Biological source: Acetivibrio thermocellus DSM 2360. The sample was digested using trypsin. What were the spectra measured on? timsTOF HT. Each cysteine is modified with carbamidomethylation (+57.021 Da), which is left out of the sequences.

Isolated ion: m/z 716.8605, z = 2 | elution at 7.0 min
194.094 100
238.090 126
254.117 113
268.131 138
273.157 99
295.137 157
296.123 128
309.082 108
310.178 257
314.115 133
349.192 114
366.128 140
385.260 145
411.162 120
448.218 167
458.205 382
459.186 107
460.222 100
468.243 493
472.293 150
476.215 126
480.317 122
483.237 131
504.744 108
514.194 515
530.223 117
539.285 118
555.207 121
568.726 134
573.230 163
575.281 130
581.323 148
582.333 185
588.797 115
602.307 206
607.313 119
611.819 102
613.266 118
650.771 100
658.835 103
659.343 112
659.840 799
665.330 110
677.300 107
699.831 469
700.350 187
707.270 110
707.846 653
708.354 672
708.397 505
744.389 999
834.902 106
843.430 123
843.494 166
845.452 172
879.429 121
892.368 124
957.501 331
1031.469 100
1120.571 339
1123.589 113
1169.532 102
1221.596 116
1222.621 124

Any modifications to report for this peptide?
No.

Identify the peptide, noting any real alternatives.
NPTYNVYLSAYK 99%

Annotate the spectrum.
744.389 (y6); 659.840 (y11^2+); 708.354 (prec-NH3^2+); 707.846 (prec-H2O^2+); 468.243 (y4); 458.205 (b4-H2O); 1120.571 (y9); 957.501 (y8); 310.178 (y2); 602.307 (y10-H2O^2+); 448.218 (a4); 573.230 (b5-NH3); 295.137 (b3-H2O); 581.323 (y5); 575.281 (int(PTYNV)); 296.123 (b3-NH3); 476.215 (b4); 1221.596 (y10); 459.186 (b4-NH3); 194.094 (b2-H2O)

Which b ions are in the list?
b4.

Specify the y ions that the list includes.
y2, y4, y5, y6, y8, y9, y10 and y11.

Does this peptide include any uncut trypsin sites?
No, none.